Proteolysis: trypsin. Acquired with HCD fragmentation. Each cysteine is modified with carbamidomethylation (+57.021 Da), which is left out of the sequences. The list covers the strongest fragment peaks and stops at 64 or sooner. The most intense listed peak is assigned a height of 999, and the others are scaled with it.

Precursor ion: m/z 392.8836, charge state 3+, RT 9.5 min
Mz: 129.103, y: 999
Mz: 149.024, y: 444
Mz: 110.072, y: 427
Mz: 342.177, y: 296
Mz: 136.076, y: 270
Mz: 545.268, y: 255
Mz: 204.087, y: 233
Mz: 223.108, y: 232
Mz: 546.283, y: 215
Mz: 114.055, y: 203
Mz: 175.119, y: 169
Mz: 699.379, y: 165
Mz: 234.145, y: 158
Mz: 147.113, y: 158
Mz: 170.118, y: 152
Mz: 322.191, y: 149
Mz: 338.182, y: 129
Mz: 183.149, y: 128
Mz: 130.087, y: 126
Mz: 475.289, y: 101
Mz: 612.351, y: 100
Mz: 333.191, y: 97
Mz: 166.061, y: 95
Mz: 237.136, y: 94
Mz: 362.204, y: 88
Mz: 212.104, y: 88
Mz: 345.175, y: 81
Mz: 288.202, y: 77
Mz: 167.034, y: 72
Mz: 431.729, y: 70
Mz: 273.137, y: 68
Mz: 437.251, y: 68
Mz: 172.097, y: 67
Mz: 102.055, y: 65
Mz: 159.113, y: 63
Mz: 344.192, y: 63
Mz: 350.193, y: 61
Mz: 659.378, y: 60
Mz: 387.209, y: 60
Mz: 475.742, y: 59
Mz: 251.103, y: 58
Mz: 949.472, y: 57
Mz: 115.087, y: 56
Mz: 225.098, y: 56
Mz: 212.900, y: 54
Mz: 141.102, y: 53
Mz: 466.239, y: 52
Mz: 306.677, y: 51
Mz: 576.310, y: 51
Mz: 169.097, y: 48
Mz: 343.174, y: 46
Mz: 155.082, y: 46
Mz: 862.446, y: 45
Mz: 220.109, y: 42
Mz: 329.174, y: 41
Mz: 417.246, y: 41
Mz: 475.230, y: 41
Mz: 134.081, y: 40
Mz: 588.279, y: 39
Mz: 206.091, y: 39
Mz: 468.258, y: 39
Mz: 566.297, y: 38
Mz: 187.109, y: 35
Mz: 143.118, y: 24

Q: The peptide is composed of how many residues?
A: Length: 10 residues.

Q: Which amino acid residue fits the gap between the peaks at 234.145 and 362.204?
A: The gap comes to 128.059. The residue that fits is glutamine (Q), residue mass 128.059.

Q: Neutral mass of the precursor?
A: The value is 1175.629 Da, the product of (m/z − 1.00728) and 3.

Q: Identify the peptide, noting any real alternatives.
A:
1. KVSYSHIQSK (0.99)

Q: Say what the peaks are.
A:
ion	m/z
y1	147.113
y2	234.145
y3	362.204
y4	475.289
y5	612.351
y5^2	306.677
y6	699.379
y6^2	350.193
y7	862.446
y7^2	431.729
y8	949.472
y1-H2O	129.103
y1-NH3	130.087
y3-H2O	344.192
y3-NH3	345.175
y8-H2O^2	466.239
b6-NH3^2	343.174
p-NH3^3	387.209
internal SHI	338.182
imm H	110.072
imm Y	136.076